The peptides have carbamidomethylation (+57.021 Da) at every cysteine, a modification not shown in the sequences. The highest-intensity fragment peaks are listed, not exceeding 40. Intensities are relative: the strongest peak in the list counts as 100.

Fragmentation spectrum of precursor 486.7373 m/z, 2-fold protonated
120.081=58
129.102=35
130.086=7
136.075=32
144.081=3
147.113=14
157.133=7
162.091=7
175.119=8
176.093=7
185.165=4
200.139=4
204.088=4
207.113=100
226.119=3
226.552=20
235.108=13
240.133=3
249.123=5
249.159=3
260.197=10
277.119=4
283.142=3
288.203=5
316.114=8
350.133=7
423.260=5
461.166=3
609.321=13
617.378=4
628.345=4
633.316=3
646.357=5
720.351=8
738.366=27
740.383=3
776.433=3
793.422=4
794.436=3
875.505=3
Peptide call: SFEGEYLK
Confidence in the match: firm
Mods: none
Formula: C45H65N9O15
Calculated monoisotopic mass: 971.4600 Da
Matched intensity: 75%
Bonds covered: 5 of 7
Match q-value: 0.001
Measured neutral mass: 971.460 Da
Stretches of unproven order: S1-F2, G4-E5
Fragment matches:
147.113 y1 +K
260.197 y2 +L
423.260 y3 +Y
609.321 y5 +GE
738.366 y6 +E
235.108 b2 +SF
129.102 y1-H2O
130.086 y1-NH3
720.351 y6-H2O
207.113 a2
249.123 internal-FE-CO
277.119 internal-FE
316.114 internal-EGE
350.133 internal-GEY
120.081 immonium F
136.075 immonium Y

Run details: The origin of the sample is Fervidobacterium pennivorans DSM 9078. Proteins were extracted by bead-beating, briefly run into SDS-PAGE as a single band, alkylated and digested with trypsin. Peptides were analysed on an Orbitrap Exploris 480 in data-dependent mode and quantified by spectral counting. Conditions of this sample: strain: DSM 9078; genome: CP003260. The proteins underwent trypsin digestion. Instrument | Orbitrap Exploris 480.